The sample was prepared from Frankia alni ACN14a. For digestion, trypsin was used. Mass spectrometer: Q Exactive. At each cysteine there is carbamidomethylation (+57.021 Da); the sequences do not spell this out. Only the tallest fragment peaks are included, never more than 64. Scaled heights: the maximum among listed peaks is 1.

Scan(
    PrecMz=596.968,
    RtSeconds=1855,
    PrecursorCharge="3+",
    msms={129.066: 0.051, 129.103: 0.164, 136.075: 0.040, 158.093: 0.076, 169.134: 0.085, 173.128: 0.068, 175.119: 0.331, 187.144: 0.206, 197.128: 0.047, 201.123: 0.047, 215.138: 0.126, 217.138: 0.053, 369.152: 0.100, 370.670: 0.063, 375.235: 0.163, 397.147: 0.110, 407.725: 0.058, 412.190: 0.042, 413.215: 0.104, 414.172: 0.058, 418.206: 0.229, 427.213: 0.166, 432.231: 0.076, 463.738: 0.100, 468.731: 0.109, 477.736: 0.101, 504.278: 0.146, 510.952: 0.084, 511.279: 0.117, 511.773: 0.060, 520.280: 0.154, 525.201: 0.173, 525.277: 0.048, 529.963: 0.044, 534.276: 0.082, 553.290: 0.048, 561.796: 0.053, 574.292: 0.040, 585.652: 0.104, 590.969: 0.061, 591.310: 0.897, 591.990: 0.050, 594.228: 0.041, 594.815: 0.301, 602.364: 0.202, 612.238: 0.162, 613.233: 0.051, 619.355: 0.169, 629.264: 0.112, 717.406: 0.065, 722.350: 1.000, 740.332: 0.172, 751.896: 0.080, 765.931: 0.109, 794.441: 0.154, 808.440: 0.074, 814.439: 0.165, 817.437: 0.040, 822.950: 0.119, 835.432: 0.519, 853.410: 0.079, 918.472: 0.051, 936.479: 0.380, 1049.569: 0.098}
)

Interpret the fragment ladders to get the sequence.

Precursor m/z 596.968, charge 3+, neutral mass 1787.882 Da.

y series, read from the C-terminus, starting from water plus a proton (19.018):
y1 175.119: +156.101 = R
y3 375.235: +200.116 = a gap that may be L/I + S, or T + V (this step gives no order)
y4 504.278: +129.043 = E
y5 591.310: +87.032 = S
y6 722.350: +131.040 = M
y7 835.432: +113.082 = L/I
y8 936.479: +101.047 = T
y9 1049.569: +113.090 = L/I
Final y -> MH+: 739.32 = a gap, not read here

b ions in order from the N-terminus, measured from a proton (1.007):
b? 397.147: +396.140 = a gap, not read here
b? 525.201: +128.054 = Q
b? 612.238: +87.037 = S
b? 740.332: +128.094 = K
b? 853.410: +113.078 = L/I

These steps get as far as <gap 396.140>QSKLTLMSE<gap 200.116>R, leaving the gaps open. L stands for leucine or isoleucine, which have the same mass.

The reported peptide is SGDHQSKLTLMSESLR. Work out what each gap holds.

SGDH weighs 396.139, for the gap of 396.140.
SL weighs 200.116, for the gap of 200.116.
Total: 1787.884 Da calculated, 1787.882 Da from the precursor.

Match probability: 0.99
Ion assignments:
- 175.119: y1
- 375.235: y3
- 504.278: y4
- 591.310: y5
- 722.350: y6
- 835.432: y7
- 936.479: y8
- 1049.569: y9
- 397.147: b4
- 525.201: b5
- 612.238: b6
- 740.332: b7
- 370.670: b7²⁺
- 853.410: b8
- 427.213: b8²⁺
- 477.736: b9²⁺
- 534.276: b10²⁺
- 158.093: y1-NH3
- 918.472: y8-H2O
- 594.228: b6-H2O
- 418.206: b8-H2O²⁺
- 468.731: b9-H2O²⁺
- 369.152: a4
- 590.969: p-H2O³⁺
- 173.128: int. SL-CO
- 187.144: int. LT-CO
- 197.128: int. LT-H2O
- 201.123: int. SL
- 215.138: int. LT